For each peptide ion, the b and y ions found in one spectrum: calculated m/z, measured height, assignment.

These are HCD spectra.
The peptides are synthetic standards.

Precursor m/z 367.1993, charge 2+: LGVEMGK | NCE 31
620.307: 1.00 (y6)
563.286: 0.22 (y5)
530.264: 0.01 (b5)
464.217: 0.20 (y4)
399.224: 0.01 (b4)
335.175: 0.25 (y3)
310.657: 0.01 (y6^2+)
282.147: 0.03 (y5^2+)
270.181: 0.01 (b3)
232.612: 0.01 (y4^2+)
204.134: 0.20 (y2)
171.113: 0.16 (b2)
147.113: 0.09 (y1)

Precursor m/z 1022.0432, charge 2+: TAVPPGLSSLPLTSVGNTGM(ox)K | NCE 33
1771.926: 0.06 (y18)
1674.873: 0.08 (y17)
1407.715: 0.07 (y14)
1320.683: 0.11 (y13)
1233.651: 0.06 (y12)
1120.567: 0.54 (y11)
910.430: 0.08 (y9)
886.467: 1.00 (y18^2+)
837.940: 0.07 (y17^2+)
809.382: 0.10 (y8)
623.282: 0.17 (y6)
452.217: 0.08 (y4)
351.170: 0.06 (y3)
294.148: 0.05 (y2)
272.160: 0.05 (b3)
173.092: 0.23 (b2)
147.113: 0.08 (y1)

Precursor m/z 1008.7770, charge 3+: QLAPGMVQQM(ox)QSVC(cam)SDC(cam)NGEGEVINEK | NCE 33
1088.522: 0.14 (y10)
974.479: 0.46 (y9)
917.457: 0.14 (y8)
788.415: 0.59 (y7)
697.370: 0.14 (b7)
602.351: 0.38 (y5)
598.302: 0.14 (b6)
503.282: 0.62 (y4)
390.198: 1.00 (y3)
313.187: 0.82 (b3)
276.155: 0.16 (y2)
242.150: 0.51 (b2)
147.113: 0.20 (y1)

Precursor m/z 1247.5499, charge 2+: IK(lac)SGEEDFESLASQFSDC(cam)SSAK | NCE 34
831.373: 0.08 (b7)
716.346: 0.08 (b6)
587.304: 0.08 (b5)
401.239: 0.46 (b3)
392.214: 0.27 (y4)
314.207: 1.00 (b2)
305.182: 0.20 (y3)
218.150: 0.11 (y2)
147.113: 0.12 (y1)

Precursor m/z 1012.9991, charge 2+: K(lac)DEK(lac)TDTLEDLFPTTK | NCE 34
1580.805: 0.02 (y13)
1380.689: 0.10 (y12)
1319.585: 0.05 (b10)
1279.642: 0.06 (y11)
1164.615: 0.04 (y10)
1063.567: 0.03 (y9)
950.483: 0.08 (y8)
821.440: 0.06 (y7)
706.413: 0.05 (y6)
645.309: 0.09 (b4)
593.329: 0.21 (y5)
446.261: 1.00 (y4)
445.193: 0.43 (b3)
349.208: 0.11 (y3)
316.150: 0.42 (b2)
248.160: 0.19 (y2)
147.113: 0.39 (y1)

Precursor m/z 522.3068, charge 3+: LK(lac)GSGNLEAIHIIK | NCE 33
1251.706: 0.03 (y12)
1194.684: 0.03 (y11)
1192.632: 0.03 (b11)
1107.652: 0.06 (y10)
1055.573: 0.02 (b10)
1050.631: 0.04 (y9)
942.489: 0.07 (b9)
936.588: 0.20 (y8)
871.452: 0.02 (b8)
823.504: 0.85 (y7)
742.409: 0.21 (b7)
726.414: 0.07 (y13^2+)
694.461: 1.00 (y6)
653.362: 0.03 (b12^2+)
629.325: 0.83 (b6)
626.356: 0.11 (y12^2+)
623.424: 0.36 (y5)
597.846: 0.05 (y11^2+)
596.820: 0.13 (b11^2+)
554.330: 0.07 (y10^2+)
515.282: 0.17 (b5)
510.340: 0.61 (y4)
471.748: 0.02 (b9^2+)
468.797: 0.05 (y8^2+)
458.261: 0.11 (b4)
436.230: 0.03 (b8^2+)
373.281: 0.21 (y3)
371.708: 0.05 (b7^2+)
371.229: 0.17 (b3)
347.734: 0.08 (y6^2+)
315.166: 0.06 (b6^2+)
314.207: 0.53 (b2)
312.216: 0.04 (y5^2+)
260.197: 0.31 (y2)
258.145: 0.10 (b5^2+)
255.674: 0.09 (y4^2+)
147.113: 0.39 (y1)